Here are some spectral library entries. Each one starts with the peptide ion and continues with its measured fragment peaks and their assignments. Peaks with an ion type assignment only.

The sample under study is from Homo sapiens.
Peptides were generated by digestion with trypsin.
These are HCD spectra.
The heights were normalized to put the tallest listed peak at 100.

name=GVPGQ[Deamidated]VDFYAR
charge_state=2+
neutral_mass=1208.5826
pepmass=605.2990
Peak	mz	relative abundance	assignment
1	120.081	6	F immonium
2	127.087	13	int(PG-28)
3	129.102	29	a(2)
4	136.076	5	Y immonium
5	155.082	50	int(PG)
6	157.097	4	b(2)
7	158.092	3	y(1)-17
8	175.119	19	y(1)
9	187.071	3	int(GQ[Deamidated])
10	229.128	3	y(2)-17
11	235.107	3	int(YA)
12	246.156	9	y(2)
13	284.124	59	int(PGQ[Deamidated])
14	286.140	5	int(GQ[Deamidated]V)
15	383.193	17	int(VPGQ[Deamidated])
16	392.193	3	y(3)-17
17	409.220	16	y(3)
18	426.166	1	int(DFY)
19	498.219	12	int(PGQ[Deamidated]VD)
20	527.254	10	y(9)(2+)
21	556.288	81	y(4)
22	654.292	3	y(5)-17
23	671.315	77	y(5)
24	770.383	46	y(6)
25	881.413	5	y(7)-18
26	899.427	33	y(7)
27	938.439	5	y(8)-18
28	939.438	5	y(8)-18 isotope
29	956.449	100	y(8)
30	1053.504	9	y(9)
Confidence in the match: secure, 99%